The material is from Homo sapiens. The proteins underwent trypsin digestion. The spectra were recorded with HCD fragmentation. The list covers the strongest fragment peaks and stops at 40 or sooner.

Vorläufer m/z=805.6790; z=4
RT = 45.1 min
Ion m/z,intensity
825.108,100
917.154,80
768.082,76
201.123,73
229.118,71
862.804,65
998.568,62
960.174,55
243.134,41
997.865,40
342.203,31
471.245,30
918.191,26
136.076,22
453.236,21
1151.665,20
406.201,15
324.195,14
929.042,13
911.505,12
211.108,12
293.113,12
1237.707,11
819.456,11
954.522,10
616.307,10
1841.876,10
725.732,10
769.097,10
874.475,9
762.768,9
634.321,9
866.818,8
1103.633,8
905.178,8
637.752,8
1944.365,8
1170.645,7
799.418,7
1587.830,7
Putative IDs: {"EVLEYLGNPANYPVSIRFGRPRLTSNEK": 0.90}
Modified residues: none
Elemental formula: C144H227N41O43
Protein: Trafficking protein particle complex subunit 4 (TRAPPC4, Q9Y296)
Location: 81-108
Species: Homo sapiens
Precursor neutral mass: 3218.687 Da
Order taken from the database: E1-V2, G7-N8, P9-K28
Ions assigned:
136.076,Y immonium
201.123,a2
211.108,b2-H2O
229.118,b2
243.134,int. LE
293.113,int. EY
324.195,b3-H2O
342.203,b3
406.201,int. LEY
453.236,b4-H2O
471.245,b4
768.082,y20³⁺
825.108,y22³⁺
862.804,y23³⁺
917.154,y24³⁺
960.174,y25³⁺
997.865,y26³⁺